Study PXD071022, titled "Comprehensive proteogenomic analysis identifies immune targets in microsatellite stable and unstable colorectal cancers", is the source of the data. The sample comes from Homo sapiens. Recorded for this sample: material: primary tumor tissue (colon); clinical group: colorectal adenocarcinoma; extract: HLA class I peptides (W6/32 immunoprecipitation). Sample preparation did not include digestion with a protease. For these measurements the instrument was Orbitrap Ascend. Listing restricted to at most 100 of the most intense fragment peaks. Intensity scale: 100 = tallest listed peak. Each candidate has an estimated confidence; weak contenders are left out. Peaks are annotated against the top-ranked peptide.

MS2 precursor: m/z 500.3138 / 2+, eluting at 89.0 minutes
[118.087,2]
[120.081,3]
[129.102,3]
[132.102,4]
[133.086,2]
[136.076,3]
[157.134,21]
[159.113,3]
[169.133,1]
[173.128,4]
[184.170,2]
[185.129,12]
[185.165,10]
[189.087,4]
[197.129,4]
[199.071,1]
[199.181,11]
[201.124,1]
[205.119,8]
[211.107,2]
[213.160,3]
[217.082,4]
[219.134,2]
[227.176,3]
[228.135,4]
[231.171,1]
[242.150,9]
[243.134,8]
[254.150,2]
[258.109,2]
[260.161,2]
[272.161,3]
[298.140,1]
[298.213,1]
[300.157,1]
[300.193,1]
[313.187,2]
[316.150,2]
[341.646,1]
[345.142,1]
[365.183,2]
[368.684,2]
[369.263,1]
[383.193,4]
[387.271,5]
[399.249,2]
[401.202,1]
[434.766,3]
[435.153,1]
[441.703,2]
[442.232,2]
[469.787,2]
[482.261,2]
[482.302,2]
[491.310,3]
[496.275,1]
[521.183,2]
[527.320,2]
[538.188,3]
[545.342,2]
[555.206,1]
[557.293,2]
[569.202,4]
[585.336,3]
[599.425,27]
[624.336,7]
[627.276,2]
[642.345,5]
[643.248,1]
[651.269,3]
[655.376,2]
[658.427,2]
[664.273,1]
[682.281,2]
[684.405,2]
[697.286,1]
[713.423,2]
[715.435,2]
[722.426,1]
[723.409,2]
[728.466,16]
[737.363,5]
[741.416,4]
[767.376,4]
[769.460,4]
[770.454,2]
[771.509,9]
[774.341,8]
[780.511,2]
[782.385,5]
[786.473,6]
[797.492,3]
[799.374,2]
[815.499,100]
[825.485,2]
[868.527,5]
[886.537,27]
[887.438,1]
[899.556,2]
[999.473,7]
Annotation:
  815.499 y7
  599.425 y5
  886.537 y8
  157.134 a2
  728.466 y6
  185.129 b2
  387.271 y3
  868.527 b8
  383.193 b4-H2O
  189.087 internal SE-CO
  217.082 internal SE
  132.102 y1
  769.460 b7
  213.160 y2-H2O
  491.310 precursor-H2O++
  272.161 b3
  434.766 b8++
  797.492 y7-H2O
  316.150 internal SEV
  399.249 y7-H2O++
  482.261 b5-H2O
  254.150 b3-H2O
  231.171 y2
  401.202 b4
  369.263 y3-H2O
  298.140 internal SEV-H2O
  199.071 internal SE-H2O
Call: LASEVLRVL
Estimated confidence: 99%
PTMs: none; Calculated monoisotopic mass: 998.6124 Da; Mass error: +0.6 ppm; Share of listed intensity explained: 54%; Bonds covered: 7 of 8; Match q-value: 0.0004; Protein: Nitric oxide synthase, inducible (NOS2, P35228); Measured neutral mass: 998.613 Da; Order not fixed by the main ion series: V5-L6